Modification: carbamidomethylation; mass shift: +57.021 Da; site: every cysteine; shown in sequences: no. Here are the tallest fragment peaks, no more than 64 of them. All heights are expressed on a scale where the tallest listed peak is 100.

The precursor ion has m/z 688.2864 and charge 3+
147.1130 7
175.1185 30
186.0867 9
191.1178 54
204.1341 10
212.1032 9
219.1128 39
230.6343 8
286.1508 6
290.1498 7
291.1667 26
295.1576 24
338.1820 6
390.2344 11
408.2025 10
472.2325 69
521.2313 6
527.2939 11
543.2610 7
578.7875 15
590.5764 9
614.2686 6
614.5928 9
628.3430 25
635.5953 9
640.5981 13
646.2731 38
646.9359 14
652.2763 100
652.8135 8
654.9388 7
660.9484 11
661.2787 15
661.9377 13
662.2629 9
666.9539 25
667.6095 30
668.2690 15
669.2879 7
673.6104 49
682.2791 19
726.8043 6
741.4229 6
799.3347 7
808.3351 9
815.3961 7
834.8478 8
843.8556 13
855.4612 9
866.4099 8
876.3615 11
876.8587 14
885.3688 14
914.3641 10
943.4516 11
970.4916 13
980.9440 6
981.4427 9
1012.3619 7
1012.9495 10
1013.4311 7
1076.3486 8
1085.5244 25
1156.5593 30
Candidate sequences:
#1 GTAM(ox)AYDQIDGAPEERER plus a calcium ion in place of two protons (+37.947 Da), site not determined - low
Annotation:
- 472.23: y8²⁺
- 175.12: y1
- 666.95: prec-CH4SO³⁺
- 295.16: y4²⁺
- 682.28: prec-H2O³⁺
- 843.86: y14²⁺
- 943.45: y8
- 408.20: y6²⁺
- 635.60: y16³⁺
- 808.34: y13²⁺
- 212.10: b3-H2O
- 230.63: y3²⁺
- 834.85: y14-H2O²⁺
- 815.40: y6
- 799.33: y13-H2O²⁺
- 521.23: y9-NH3²⁺
- 726.80: y12²⁺
- 286.15: y2-H2O

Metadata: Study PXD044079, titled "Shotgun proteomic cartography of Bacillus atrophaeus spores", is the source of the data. The sample material stems from Bacillus atrophaeus ATCC 9372. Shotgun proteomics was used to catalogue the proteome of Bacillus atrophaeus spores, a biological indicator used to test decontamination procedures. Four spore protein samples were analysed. Recorded for this sample: strain: ATCC 9372; material: spores; extract: SDS-PAGE single band, trypsin digest. The sample was digested using trypsin. The experiment used Q Exactive HF as its mass spectrometer.